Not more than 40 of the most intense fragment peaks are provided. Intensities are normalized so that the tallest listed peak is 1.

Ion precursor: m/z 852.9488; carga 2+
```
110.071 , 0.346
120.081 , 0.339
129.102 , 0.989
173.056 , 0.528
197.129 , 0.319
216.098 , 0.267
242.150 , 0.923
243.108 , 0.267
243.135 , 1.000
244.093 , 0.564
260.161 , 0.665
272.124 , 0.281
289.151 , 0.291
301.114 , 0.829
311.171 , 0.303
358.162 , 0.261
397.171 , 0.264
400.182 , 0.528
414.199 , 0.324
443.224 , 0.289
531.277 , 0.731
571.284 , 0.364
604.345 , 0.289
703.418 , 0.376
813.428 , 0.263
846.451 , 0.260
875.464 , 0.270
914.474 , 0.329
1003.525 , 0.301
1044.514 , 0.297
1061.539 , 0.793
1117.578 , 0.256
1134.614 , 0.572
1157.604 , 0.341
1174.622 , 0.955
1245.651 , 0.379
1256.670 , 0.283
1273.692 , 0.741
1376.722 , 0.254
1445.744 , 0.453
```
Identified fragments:
260.161: y2 +QI
531.277: y5 +VGD
1134.614: y11
1376.722: y13 +NQ
443.224: b4
571.284: b5 +Q
813.428: b8 +GGK
914.474: b9 +T
1061.539: b10 +F
1174.622: b11 +I
1273.692: b12 +V
1445.744: b14 +GD
242.150: y2-H2O
243.135: y2-NH3
358.162: y3-NH3
414.199: y4-H2O
875.464: y8-NH3
1117.578: y11-NH3
1245.651: y12-NH3
311.171: b3-H2O
1044.514: b10-NH3
1157.604: b11-NH3
1256.670: b12-NH3
173.056: int. GD
216.098: int. SQ
243.108: int. QN
244.093: int. DQ
272.124: int. VGD
301.114: int. GDQ
400.182: int. VGDQ
120.081: Imm-F
Match: LSQNQGGKTFIVGDQI
ID confidence: 99%
Also possible: none
Modifications: none
Chemical formula: C74H121N21O25
Theoretical neutral mass: 1703.8842 Da
Share of listed intensity explained: 81%
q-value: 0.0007
Protein match: Glutathione S-transferase P (GSTP1, P09211)
Protein positions: 134-149
Taxon: Homo sapiens
Precursor neutral mass: 1703.883 Da
Order taken from the database: L1-Q3, G6-K8, G13-D14, Q15-I16

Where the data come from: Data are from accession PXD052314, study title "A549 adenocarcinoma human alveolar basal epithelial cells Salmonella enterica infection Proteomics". Species listed for the study: Escherichia coli and Homo sapiens. Sample conditions: strain: A549; material: cells. The peptides under study were measured in the absence of a protease digestion step. Recorded with HCD fragmentation (instrument: Orbitrap Exploris 480).